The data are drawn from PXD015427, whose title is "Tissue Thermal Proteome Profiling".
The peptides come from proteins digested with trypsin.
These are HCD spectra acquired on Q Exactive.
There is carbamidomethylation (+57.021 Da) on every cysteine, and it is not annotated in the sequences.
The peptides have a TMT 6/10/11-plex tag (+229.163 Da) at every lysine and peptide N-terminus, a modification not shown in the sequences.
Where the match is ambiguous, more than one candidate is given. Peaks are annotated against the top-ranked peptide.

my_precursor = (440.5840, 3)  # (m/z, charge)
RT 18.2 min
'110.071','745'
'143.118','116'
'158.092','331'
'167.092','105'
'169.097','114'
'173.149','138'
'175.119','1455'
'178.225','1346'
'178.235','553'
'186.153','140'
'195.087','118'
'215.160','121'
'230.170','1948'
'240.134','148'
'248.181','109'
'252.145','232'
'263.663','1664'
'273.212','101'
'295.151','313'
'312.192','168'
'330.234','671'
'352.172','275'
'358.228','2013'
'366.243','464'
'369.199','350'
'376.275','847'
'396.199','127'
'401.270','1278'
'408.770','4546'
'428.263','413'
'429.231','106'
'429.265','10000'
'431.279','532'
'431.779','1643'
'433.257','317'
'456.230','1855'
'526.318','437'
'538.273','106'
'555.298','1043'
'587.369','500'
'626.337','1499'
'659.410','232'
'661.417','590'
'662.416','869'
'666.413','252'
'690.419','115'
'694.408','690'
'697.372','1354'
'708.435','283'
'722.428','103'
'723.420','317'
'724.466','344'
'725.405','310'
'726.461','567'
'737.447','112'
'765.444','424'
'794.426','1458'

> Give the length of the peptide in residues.
The peptide has 12 residues.

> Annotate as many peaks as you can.
110.07 H immonium
158.09 y1-NH3
167.09 internal GH-CO
169.10 internal AP
175.12 y1
195.09 internal GH
230.17 intact tag
240.13 internal AAP
295.15 y2-NH3
330.23 a2
352.17 y3-NH3
358.23 b2
369.20 y3
401.27 a3
429.27 b3
456.23 y4
526.32 b4
538.27 y5-NH3
555.30 y5
626.34 y6
666.41 a6
694.41 b6
697.37 y7
737.45 a7
765.44 b7
794.43 y8

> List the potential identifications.
GAAPPAAVSGHR (99%)